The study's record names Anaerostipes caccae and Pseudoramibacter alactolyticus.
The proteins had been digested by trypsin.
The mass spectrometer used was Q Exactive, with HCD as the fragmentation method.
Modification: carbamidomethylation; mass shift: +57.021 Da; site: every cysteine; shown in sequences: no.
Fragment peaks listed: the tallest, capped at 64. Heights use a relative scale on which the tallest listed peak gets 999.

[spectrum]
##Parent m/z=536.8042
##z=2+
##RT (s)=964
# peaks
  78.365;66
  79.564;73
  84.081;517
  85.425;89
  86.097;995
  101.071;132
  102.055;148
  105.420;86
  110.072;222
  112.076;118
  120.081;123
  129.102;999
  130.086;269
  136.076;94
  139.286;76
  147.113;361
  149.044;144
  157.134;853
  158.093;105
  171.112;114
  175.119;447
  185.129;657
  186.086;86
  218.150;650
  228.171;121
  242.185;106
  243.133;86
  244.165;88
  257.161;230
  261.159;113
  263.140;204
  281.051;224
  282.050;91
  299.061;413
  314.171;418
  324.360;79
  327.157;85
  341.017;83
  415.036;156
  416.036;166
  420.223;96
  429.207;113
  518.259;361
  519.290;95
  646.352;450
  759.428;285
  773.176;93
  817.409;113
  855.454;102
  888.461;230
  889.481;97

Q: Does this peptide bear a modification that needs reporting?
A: The answer is no.

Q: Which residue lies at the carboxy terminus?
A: That is lysine (K).

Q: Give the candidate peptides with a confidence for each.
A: ALEIKGQDAK (99%)

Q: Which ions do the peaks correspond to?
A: y1-H2O = 129.102 | immonium L/I = 86.097 | a2 = 157.134 | b2 = 185.129 | y2 = 218.150 | immonium K-NH3 = 84.081 | y6 = 646.352 | b3 = 314.171 | y1 = 147.113 | y5 = 518.259 | y7 = 759.428 | y1-NH3 = 130.086 | immonium E = 102.055 | immonium Q = 101.071 | int(KGQD) = 429.207 | int(IK) = 242.185 | int(GQ-CO) = 158.093 | b8 = 855.454 | int(LE) = 243.133 | int(GQ) = 186.086

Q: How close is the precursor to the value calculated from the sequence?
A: The error is +1.3 ppm relative to the theoretical m/z of 536.8035.

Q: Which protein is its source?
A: Uncharacterized protein (HMP0721_1535, E6MHQ0, Pseudoramibacter alactolyticus), residues 401 to 410.